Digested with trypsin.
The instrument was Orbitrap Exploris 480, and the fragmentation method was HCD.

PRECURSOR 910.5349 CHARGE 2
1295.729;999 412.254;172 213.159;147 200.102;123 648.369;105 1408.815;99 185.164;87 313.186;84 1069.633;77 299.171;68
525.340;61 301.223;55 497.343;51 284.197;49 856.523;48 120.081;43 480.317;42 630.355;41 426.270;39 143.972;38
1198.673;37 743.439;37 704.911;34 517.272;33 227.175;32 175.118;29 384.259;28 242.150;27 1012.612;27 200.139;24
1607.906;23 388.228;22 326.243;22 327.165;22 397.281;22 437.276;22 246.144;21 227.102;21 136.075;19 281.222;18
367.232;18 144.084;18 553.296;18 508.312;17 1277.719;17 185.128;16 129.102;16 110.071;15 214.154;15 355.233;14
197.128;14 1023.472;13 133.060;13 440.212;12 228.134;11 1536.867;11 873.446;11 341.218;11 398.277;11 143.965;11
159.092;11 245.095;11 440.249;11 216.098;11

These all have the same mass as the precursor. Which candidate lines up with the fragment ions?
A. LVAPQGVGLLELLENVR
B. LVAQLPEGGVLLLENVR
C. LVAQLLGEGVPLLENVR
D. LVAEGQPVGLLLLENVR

B, LVAQLPEGGVLLLENVR.

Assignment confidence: confident
Fragment assignments: 175.118 [y1+] | 185.164 [a2+] | 200.102 [internal AQ] | 213.159 [b2+] | 214.154 [internal QL-CO] | 227.102 [internal PE] | 227.175 [internal LL] | 242.150 [internal QL] | 284.197 [b3+] | 299.171 [internal VAQ] | 313.186 [internal AQL] | 326.243 [internal VLL] | 384.259 [a4+] | 388.228 [y3+] | 412.254 [b4+] | 440.212 [internal PEGGV] | 497.343 [a5+] | 508.312 [b5-NH3+] | 517.272 [y4+] | 525.340 [b5+] | 553.296 [internal PEGGVL] | 630.355 [y5+] | 648.369 [y12++] | 704.911 [y13++] | 743.439 [y6+] | 856.523 [y7+] | 1012.612 [y9+] | 1069.633 [y10+] | 1198.673 [y11+] | 1277.719 [y12-H2O+] | 1295.729 [y12+] | 1408.815 [y13+] | 1536.867 [y14+] | 1607.906 [y15+]